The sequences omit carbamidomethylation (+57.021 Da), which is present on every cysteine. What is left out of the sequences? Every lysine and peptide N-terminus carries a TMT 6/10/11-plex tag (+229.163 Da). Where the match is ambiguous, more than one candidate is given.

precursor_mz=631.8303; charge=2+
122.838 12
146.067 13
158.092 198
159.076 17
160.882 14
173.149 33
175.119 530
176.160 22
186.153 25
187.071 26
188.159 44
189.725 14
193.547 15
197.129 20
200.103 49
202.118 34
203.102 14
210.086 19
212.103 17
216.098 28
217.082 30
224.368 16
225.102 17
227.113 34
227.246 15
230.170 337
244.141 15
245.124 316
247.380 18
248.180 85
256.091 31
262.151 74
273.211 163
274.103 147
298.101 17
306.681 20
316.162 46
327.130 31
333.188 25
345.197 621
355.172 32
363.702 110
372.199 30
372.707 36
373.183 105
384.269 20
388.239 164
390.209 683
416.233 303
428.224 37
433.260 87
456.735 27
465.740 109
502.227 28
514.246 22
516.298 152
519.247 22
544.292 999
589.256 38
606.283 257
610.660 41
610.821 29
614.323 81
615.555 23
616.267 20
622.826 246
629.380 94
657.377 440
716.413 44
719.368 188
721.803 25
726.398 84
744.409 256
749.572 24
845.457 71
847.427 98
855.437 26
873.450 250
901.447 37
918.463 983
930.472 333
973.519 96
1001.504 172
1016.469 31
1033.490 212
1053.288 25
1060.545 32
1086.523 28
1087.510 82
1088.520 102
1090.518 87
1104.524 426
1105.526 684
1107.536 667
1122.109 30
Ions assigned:
175.119,y1+
262.151,y2+
333.188,y3+
390.209,y4+
519.247,y5+
606.283,y6+
719.368,y7+
847.427,y8+
918.463,y9+
345.197,b1+
416.233,b2+
544.292,b3+
657.377,b4+
744.409,b5+
873.450,b6+
930.472,b7+
1001.504,b8+
158.092,y1-NH3+
244.141,y2-H2O+
245.124,y2-NH3+
316.162,y3-NH3+
372.199,y4-H2O+
373.183,y4-NH3+
502.227,y5-NH3+
589.256,y6-NH3+
726.398,b5-H2O+
855.437,b6-H2O+
388.239,a2+
516.298,a3+
629.380,a4+
716.413,a5+
845.457,a6+
973.519,a8+
622.826,parent-H2O++
159.076,int(AS)
187.071,int(EG)
200.103,int(AQ)
216.098,int(GAS)
217.082,int(SE)
256.091,int(SEG-H2O)
274.103,int(SEG)
230.170,whole tag
Interpretation: DAQISEGASR, very high, 99%
Molecular formula: C48[13C]4H88N15[15N]O20; Calculated mass: 1261.6465 Da; Source protein: Laminin subunit gamma-2 (LAMC2, Q13753); Species: Homo sapiens; Observed mass: 1261.646 Da; Stretches of unproven order: none

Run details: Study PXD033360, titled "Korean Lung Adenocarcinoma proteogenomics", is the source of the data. Organism(s): Homo sapiens. Experimental condition: material: lung tissue; clinical group: never-smoker lung adenocarcinoma without EGFR or ALK alteration; extract: tryptic peptides, high-pH reversed-phase fraction, global proteome; fraction: 7. The peptides come from proteins digested with trypsin. Spectra were recorded on Q Exactive using HCD fragmentation.